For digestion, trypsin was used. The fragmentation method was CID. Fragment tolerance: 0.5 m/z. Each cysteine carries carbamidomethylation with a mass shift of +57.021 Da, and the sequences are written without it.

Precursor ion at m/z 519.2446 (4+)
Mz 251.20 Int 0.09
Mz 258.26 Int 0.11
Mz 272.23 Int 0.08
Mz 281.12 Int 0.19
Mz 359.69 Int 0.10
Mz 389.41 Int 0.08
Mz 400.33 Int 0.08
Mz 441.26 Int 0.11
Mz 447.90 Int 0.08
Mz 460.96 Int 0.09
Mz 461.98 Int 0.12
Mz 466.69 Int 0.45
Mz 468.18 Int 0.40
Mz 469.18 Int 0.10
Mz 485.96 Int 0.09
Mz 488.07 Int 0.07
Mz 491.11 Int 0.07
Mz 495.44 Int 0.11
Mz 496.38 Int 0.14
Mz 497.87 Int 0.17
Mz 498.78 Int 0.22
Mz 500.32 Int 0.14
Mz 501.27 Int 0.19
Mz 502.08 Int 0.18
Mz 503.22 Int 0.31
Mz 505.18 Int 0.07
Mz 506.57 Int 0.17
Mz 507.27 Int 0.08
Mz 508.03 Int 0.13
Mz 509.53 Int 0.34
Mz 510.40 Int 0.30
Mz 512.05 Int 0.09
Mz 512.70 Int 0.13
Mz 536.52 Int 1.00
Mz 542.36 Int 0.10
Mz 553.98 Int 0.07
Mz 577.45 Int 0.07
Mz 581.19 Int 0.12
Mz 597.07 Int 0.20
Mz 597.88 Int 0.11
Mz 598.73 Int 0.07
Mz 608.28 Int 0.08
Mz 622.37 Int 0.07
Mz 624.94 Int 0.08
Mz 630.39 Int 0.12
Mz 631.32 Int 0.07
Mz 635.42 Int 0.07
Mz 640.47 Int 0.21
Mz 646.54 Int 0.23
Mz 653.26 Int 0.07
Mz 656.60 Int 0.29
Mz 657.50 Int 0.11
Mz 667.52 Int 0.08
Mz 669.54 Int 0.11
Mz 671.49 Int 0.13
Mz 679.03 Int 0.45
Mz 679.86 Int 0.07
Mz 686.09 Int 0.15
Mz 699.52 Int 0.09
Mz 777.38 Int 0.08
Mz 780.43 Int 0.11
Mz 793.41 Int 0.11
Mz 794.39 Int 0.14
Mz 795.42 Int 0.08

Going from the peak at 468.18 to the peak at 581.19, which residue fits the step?
The distance between the peaks is 113.01, which fits the residue mass of leucine or isoleucine (L/I), 113.08.

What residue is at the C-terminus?
Arginine (R)

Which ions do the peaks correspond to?
272.23 → y2 +PR
400.33 → y3 +K
630.39 → y5 +DD
777.38 → y6 +F
389.41 → y6²⁺
496.38 → y8²⁺ +LT
553.98 → y9²⁺ +D
679.03 → y11²⁺ +YS
536.52 → y13³⁺ +LH
468.18 → b4
581.19 → b5 +L
359.69 → b6²⁺ +H
441.26 → b7²⁺ +Y
542.36 → b9²⁺ +SD
780.43 → b13²⁺
469.18 → b4 iso1

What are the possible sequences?
HNTDLHYSDLTFDDKPR 0.99

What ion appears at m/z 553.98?
At m/z 553.98: y9²⁺, corresponding to the last 9 residues (DLTFDDKPR), charge 2+.